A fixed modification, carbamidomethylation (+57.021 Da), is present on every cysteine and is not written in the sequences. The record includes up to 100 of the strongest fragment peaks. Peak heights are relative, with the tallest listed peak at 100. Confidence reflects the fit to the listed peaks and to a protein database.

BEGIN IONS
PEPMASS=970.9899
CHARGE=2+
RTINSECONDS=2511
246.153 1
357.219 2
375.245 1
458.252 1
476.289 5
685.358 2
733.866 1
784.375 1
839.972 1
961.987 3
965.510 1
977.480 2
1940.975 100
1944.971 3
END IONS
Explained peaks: 246.153 y2 +AR; 685.358 y6; 977.480 y8 +YE; 375.245 b3 +FKV; 476.289 b4 +T; 733.866 b12-NH3^2; 961.987 prec-H2O^2; 1940.975 prec
Top hit: FKVTPYDIYELNPDAR 90%
Formula: C90H133N21O27; Calculated mass: 1939.9680 Da; Precursor mass error: -1.4 ppm; Backbone bonds with an ion: 5 of 15; Organism: Flavobacterium johnsoniae; Order taken from the database: F1-V3, P5-I8, Y9-E10, L11-D14, A15-R16

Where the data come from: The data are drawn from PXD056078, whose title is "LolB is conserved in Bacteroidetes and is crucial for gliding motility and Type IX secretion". Species sampled: Flavobacterium johnsoniae. Enzyme: trypsin. Spectra from timsTOF Pro.